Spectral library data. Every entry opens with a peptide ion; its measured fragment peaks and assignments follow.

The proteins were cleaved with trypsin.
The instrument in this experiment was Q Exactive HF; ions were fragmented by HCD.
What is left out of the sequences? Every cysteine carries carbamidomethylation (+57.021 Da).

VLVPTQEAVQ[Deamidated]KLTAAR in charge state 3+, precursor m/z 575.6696
120.081 19
129.103 18
136.076 9
171.113 8 internal-AV
173.128 10
175.119 14 y1
181.098 6 internal-PT-H2O
185.165 57 a2
197.129 6 internal-VP
199.108 11 internal-PT
201.124 8
213.160 100 b2
217.082 6
230.114 10 internal-TQ
258.108 6 internal-QE
287.176 10
309.156 12 internal-PTQ-H2O
312.229 6 b3
317.194 6 y3
319.175 7
327.167 9 internal-PTQ
333.172 9
343.173 6
355.070 6
367.197 14
382.707 6
383.205 6
414.211 7
417.217 10
418.241 16 y4
426.224 8
456.210 8 internal-PTQE
485.247 14
531.324 10 y5
599.336 8 y11-H2O++
599.825 16 y11-NH3++
608.342 14 y11++
626.316 6 internal-PTQEAV
650.358 7
655.349 8
658.863 28 y12++
659.426 12 y6
663.859 10
665.339 20
683.346 23
698.386 7 y13-H2O++
698.885 9 y13-H2O++ 13C
707.389 84 y13++
739.443 6
754.431 13
755.358 6
756.924 17 y14++
782.419 14
788.462 42 y7
841.449 12
842.468 7
851.438 61
869.449 31
887.532 27 y8
958.568 24 y9
1087.618 15 y10
1198.648 5 y11-NH3
1215.671 15 y11
1316.710 14 y12
Est. probability: 0.99

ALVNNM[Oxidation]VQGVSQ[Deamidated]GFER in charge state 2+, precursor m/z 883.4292
127.040 8
127.087 3
129.102 24
133.043 4
136.076 4
143.070 100
147.113 5
155.071 8
157.134 8 a2
159.114 3 internal-VS-CO
161.082 5
167.070 5
169.096 4 internal-VS-H2O
175.119 18 y1
185.081 60
185.128 29 b2
187.107 5 internal-VS
203.092 74
205.095 4
210.025 9
214.120 8 internal-VN
215.139 4
217.083 4 internal-SQ[Deamidated]
221.103 18
226.155 5
228.134 6 internal-VQ
244.129 5 internal-GVS
244.166 9
262.086 7 internal-NM[Oxidation]
279.146 20
284.195 4 b3
298.609 5
301.188 5
304.164 5 y2
376.129 9 internal-NNM[Oxidation]
508.247 11 y4
625.261 7
637.305 18 y5
642.292 19 b6-NH3
659.319 6 b6
723.344 23
724.329 60 y6
823.396 9 y7
879.425 34
880.418 95 y8
990.478 8 y9-H2O
991.464 17 y9-NH3
1007.500 10
1008.476 41 y9
1107.557 29 y10
1190.591 16
1228.573 8
1284.559 10
1304.612 16
1418.687 17
1482.653 10 y13
Est. probability: 0.98